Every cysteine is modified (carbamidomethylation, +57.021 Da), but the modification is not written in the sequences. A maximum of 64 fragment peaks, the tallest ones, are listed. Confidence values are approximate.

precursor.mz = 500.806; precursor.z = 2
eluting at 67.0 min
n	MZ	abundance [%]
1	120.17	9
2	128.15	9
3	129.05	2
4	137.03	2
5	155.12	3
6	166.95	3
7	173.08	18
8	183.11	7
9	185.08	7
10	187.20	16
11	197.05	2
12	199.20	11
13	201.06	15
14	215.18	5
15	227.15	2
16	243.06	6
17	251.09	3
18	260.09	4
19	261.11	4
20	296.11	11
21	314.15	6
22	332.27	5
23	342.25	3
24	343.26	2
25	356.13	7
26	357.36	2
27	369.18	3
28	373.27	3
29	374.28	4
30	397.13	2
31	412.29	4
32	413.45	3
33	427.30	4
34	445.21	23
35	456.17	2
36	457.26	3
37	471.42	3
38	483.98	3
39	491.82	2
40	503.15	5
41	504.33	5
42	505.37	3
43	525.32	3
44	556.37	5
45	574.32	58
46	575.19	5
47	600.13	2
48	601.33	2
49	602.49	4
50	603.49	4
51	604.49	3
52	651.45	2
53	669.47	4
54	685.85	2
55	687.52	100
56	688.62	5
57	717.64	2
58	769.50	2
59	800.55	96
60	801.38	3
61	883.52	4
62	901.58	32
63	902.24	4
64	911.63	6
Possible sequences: {"VTILELFR(+10.01)": "99%"}
Elemental formula: C41[13C]6H79N7[15N]4O12; Calculated mass: 999.5992 Da; Matched intensity: 68%; Backbone bonds with an ion: 7 of 7; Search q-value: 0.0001
Peak labels:
ion	m/z
F immonium	120.17
a2	173.08
b2-H2O	183.11
y1	185.08
b2	201.06
b3-H2O	296.11
y2	332.27
y3	445.21
y4	574.32
y4 iso1	575.19
b6-H2O	651.45
y5	687.52
y5 iso1	688.62
y6	800.55
y6 iso1	801.38
y7-H2O	883.52
y7	901.58

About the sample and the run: Source species: Homo sapiens. Recorded for this sample: strain: HEK293 Flp-In T-REx; material: whole cell lysate; medium: SILAC DMEM high glucose with 10% dialyzed FBS; time: 72 h after siRNA transfection; silac mix: TRABD siRNA versus non-targeting siRNA. Proteins were cut into peptides with trypsin. Instrument: Orbitrap Ascend, HCD. Expect fragment mass errors of up to 0.5 m/z.